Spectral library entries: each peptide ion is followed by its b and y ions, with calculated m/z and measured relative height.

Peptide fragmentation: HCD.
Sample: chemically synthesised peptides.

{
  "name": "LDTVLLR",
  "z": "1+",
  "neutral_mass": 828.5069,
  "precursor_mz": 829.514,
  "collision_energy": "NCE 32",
  "peaks": [[175.119, 27, "y(1)"], [229.118, 2, "b(2)"], [288.203, 4, "y(2)"], [330.166, 12, "b(3)"], [401.287, 3, "y(3)"], [429.234, 16, "b(4)"], [500.355, 3, "y(4)"], [542.318, 8, "b(5)"], [601.403, 100, "y(5)"], [655.403, 2, "b(6)"]]
}

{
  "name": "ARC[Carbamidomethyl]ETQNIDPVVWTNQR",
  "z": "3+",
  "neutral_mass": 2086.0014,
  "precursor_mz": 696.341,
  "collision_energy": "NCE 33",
  "peaks": [[175.119, 5, "y(1)"], [303.178, 2, "y(2)"], [309.637, 3, "b(5)^2"], [373.666, 4, "b(6)^2"], [417.220, 10, "y(3)"], [430.688, 14, "b(7)^2"], [487.230, 7, "b(8)^2"], [500.272, 16, "y(8)^2"], [517.219, 12, "b(4)"], [518.268, 32, "y(4)"], [544.743, 7, "b(9)^2"], [593.269, 5, "b(10)^2"], [618.266, 13, "b(5)"], [704.347, 83, "y(5)"], [746.325, 27, "b(6)"], [785.378, 1, "b(13)^2"], [803.416, 72, "y(6)"], [860.368, 55, "b(7)"], [902.484, 17, "y(7)"], [973.452, 14, "b(8)"], [999.537, 100, "y(8)"], [1088.479, 71, "b(9)"], [1114.564, 26, "y(9)"], [1284.600, 5, "b(11)"], [1383.669, 3, "b(12)"]]
}

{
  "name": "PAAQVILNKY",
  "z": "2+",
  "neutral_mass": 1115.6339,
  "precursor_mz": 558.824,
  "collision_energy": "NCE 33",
  "peaks": [[169.097, 94, "b(2)"], [182.081, 13, "y(1)"], [240.134, 54, "b(3)"], [310.176, 50, "y(2)"], [368.193, 87, "b(4)"], [424.219, 35, "y(3)"], [439.261, 21, "y(7)^2"], [467.261, 100, "b(5)"], [537.303, 33, "y(4)"], [580.345, 59, "b(6)"], [650.387, 29, "y(5)"], [693.429, 18, "b(7)"], [749.456, 19, "y(6)"], [807.472, 5, "b(8)"], [877.514, 9, "y(7)"], [948.551, 28, "y(8)"], [1019.588, 20, "y(9)"]]
}

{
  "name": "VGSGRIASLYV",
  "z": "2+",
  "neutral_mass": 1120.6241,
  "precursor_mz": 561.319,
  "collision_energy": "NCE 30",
  "peaks": [[118.086, 17, "y(1)"], [157.097, 3, "b(2)"], [281.150, 49, "y(2)"], [364.706, 2, "b(8)^2"], [421.248, 6, "b(9)^2"], [457.252, 2, "b(5)"], [502.780, 3, "b(10)^2"], [570.336, 2, "b(6)"], [641.373, 7, "b(7)"], [728.405, 18, "b(8)"], [841.489, 100, "b(9)"], [878.509, 2, "y(8)"], [965.541, 6, "y(9)"], [1004.552, 27, "b(10)"], [1022.563, 8, "y(10)"]]
}

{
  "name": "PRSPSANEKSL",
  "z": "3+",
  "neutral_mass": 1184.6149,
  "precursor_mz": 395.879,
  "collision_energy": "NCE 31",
  "peaks": [[132.102, 13, "y(1)"], [171.100, 12, "b(3)^2"], [219.134, 13, "y(2)"], [219.627, 6, "b(4)^2"], [254.161, 38, "b(2)"], [263.143, 29, "b(5)^2"], [298.661, 3, "b(6)^2"], [341.193, 54, "b(3)"], [347.229, 31, "y(3)"], [355.683, 4, "b(7)^2"], [466.738, 3, "y(9)^2"], [476.271, 14, "y(4)"], [525.278, 100, "b(5)"], [527.767, 6, "b(10)^2"], [590.314, 13, "y(5)"], [596.315, 29, "b(6)"], [661.352, 9, "y(6)"], [710.358, 12, "b(7)"], [748.384, 2, "y(7)"], [839.401, 8, "b(8)"]]
}

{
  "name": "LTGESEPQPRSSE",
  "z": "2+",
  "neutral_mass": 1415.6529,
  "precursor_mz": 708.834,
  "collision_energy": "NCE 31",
  "peaks": [[148.060, 8, "y(1)"], [215.139, 14, "b(2)"], [400.698, 7, "y(7)^2"], [401.203, 9, "b(4)"], [488.235, 4, "b(5)"], [575.278, 39, "y(5)"], [617.278, 5, "b(6)"], [652.292, 4, "y(12)^2"], [800.390, 100, "y(7)"], [929.432, 10, "y(8)"], [1016.464, 27, "y(9)"], [1145.507, 5, "y(10)"], [1202.528, 31, "y(11)"], [1303.576, 6, "y(12)"]]
}